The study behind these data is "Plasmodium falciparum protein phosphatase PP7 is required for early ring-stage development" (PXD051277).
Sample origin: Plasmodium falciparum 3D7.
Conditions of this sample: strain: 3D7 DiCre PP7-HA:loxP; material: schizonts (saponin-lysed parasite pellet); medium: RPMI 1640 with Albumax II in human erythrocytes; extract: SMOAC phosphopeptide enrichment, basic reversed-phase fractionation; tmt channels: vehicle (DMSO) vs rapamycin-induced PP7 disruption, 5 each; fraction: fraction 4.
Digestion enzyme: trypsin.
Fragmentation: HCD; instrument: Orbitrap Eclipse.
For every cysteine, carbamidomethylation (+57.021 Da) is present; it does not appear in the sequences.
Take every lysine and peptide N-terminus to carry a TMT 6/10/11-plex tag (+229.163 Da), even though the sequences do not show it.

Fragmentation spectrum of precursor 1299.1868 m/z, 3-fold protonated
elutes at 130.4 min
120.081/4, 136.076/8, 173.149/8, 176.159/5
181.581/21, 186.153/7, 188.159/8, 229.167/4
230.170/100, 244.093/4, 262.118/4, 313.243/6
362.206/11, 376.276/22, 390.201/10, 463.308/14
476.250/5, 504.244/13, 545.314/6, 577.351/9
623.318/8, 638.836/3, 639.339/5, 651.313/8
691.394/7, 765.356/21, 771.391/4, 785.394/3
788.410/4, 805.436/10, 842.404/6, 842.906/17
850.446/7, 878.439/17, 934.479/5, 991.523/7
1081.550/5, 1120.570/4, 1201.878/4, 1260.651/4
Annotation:
376.276,y_1 +K
463.308,y_2 +S
577.351,y_3 +N
691.394,y_4 +N
805.436,y_5 +N
934.479,y_6 +E
1081.550,y_7 +F
390.201,b_1 +C
504.244,b_2 +N
651.313,b_3 +F
765.356,b_4 +N
878.439,b_5 +I
991.523,b_6 +I
1120.570,b_7 +E
638.836,b_8 2+ +R
842.404,b_11 2+ +YED
788.410,y_5-NH3
362.206,a_1
476.250,a_2
623.318,a_3
850.446,a_5
244.093,internal-EN
262.118,internal-NF
120.081,imm. F
136.076,imm. Y
230.170,tag ion
639.339,b_8 2+ iso1
Best match: CNFNIIERYEDS[Phospho]S[Phospho]S[Phospho]EEENEFENNNSK (prob. 75%)